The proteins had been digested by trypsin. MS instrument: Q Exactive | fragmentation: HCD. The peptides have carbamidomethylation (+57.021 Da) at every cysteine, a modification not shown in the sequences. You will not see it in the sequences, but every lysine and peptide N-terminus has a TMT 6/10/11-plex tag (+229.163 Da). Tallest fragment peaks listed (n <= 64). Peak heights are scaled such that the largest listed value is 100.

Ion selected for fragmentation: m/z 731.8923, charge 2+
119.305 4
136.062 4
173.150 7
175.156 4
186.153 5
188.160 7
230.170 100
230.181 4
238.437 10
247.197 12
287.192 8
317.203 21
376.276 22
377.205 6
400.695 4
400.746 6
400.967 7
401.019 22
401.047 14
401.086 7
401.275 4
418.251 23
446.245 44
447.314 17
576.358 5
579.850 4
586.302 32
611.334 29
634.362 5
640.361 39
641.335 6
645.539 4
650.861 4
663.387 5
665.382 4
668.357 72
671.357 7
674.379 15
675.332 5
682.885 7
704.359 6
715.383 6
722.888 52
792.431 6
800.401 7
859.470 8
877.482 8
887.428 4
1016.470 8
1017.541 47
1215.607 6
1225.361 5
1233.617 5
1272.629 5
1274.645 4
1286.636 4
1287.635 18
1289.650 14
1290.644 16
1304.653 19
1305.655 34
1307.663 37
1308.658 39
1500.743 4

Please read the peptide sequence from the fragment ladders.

The 2+ precursor at m/z 731.8923 corresponds to a neutral mass of 1461.770 Da.

y fragments, read from the C-terminus, starting with one water and one proton (19.018):
y1 376.276: +357.258 = K(+229.16)
y2 447.314: +71.038 = A
y3 576.358: +129.044 = E
y4 663.387: +87.029 = S
y5 792.431: +129.044 = E
y7 1017.541: +225.110 = a gap consistent with P + Q
Mass difference, last y ion to MH+: 445.24 = a gap consistent with D + T, or E + S, after taking off the terminal +229.16

Reading the b ions from the N-terminus, with a proton (1.007) as the start:
b1 317.203: +316.196 = S with the terminal +229.16
b2 446.245: +129.042 = E
b4 671.357: +225.112 = a gap consistent with P + Q
b5 800.401: +129.044 = E
b6 887.428: +87.027 = S
b7 1016.470: +129.042 = E
What remains between the final b ion and the whole peptide (MH+, less water)? 428.30 = a gap consistent with A + K(+229.16)

Reading, N- to C-terminus: SE[225.112 Da]ESEAK (unresolved stretches are given as masses).

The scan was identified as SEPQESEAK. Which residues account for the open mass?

Gap 225.112 -> PQ (225.111)
Calculated mass 1461.772 Da; observed 1461.770 Da.

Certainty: very high
Fragment matches: [(230.17, "intact tag"), (722.89, "parent-H2O 2+"), (1017.54, "y7"), (446.25, "b2"), (418.25, "a2"), (376.28, "y1"), (317.20, "b1"), (447.31, "y2"), (1016.47, "b7"), (800.40, "b5"), (671.36, "b4"), (792.43, "y5"), (663.39, "y4"), (576.36, "y3"), (887.43, "b6")]